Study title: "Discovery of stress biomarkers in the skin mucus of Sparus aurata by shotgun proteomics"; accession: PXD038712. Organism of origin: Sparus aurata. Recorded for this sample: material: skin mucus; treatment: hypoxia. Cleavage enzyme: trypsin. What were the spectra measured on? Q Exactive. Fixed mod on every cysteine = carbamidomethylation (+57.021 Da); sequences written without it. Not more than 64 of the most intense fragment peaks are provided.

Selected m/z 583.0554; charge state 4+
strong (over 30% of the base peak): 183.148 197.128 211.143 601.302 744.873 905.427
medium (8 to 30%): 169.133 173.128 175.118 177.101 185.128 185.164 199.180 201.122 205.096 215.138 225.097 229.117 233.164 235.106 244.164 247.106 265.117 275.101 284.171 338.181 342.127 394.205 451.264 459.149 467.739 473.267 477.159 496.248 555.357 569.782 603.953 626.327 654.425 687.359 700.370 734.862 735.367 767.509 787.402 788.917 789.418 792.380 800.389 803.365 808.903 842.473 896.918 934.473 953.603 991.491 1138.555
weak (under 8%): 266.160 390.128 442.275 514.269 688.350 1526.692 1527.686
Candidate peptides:
1) VPIPIPEDLRDICANDNIHK (very likely, 90%)
Mods: only the fixed ones
Formula: C101H165N29O32S
Calculated mass: 2328.1896 Da
Mass error: +1.2 ppm
Cleavages seen: 6 of 19
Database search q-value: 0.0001
Protein match: FMR1 autosomal homolog 2 (FXR2, A0A671XTU1)
Location: 129-148
Species: Sparus aurata
Observed mass: 2328.192 Da
Order taken from the database: V1-P2, I3-I5, P6-E7, L9-N15, D16-I18, H19-K20
Assigned peaks:
a2	169.133
b2	197.128
y2-H2O	266.160
y2	284.171
y15+++	603.953
y5	626.327
y12++	734.862
y12++ iso1	735.367
y13++	792.380
y15-NH3++	896.918
y15++	905.427